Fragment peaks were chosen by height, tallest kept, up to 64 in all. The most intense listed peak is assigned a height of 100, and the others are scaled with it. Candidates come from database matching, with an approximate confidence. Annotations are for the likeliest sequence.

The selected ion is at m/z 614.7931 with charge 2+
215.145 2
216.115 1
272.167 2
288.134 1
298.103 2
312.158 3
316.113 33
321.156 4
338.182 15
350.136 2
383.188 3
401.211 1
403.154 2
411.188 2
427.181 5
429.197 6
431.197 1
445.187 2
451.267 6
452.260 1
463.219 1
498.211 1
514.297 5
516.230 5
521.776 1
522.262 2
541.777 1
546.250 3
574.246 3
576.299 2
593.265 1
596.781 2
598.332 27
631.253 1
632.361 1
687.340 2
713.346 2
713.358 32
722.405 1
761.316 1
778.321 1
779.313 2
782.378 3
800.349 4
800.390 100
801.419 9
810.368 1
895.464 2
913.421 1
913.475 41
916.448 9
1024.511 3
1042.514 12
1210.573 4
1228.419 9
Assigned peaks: 338.182 is y2 | 451.267 is y3 | 598.332 is y4 | 713.358 is y5 | 800.390 is y6 | 913.475 is y7 | 1042.514 is y8 | 316.113 is b3 | 429.197 is b4 | 516.230 is b5 | 631.253 is b6 | 778.321 is b7 | 321.156 is y2-17 | 782.378 is y6-18 | 895.464 is y7-18 | 1024.511 is y8-18 | 298.103 is b3-18 | 411.188 is b4-18 | 498.211 is b5-18 | 350.136 is int(SDF) | 463.219 is int(LSDF)
Call: DAELSDFIYR
ID confidence: 99%
Alternatives: n/a
PTMs: none | Explained intensity: 77% | Bonds covered: 7 of 9 | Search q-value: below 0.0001 | Protein's organism: Akkermansia muciniphila | Neutral mass: 1227.572 Da
Apparently also in the isolation window: AGALDWTLEPR, charge 2, m/z 614.82; its peaks: 401.211 is y3 | 514.297 is y4 | 801.419 is y6 | 916.448 is y7

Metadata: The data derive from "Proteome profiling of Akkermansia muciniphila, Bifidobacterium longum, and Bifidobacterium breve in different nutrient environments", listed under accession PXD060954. The sample was obtained from Akkermansia muciniphila ATCC BAA-835. The sample: strain: ATCC BAA-835; treatment: monoculture; medium: BHI base medium; material: cell pellet; time: 24 h. The digestion used trypsin. Tandem mass spectra were obtained on timsTOF Pro.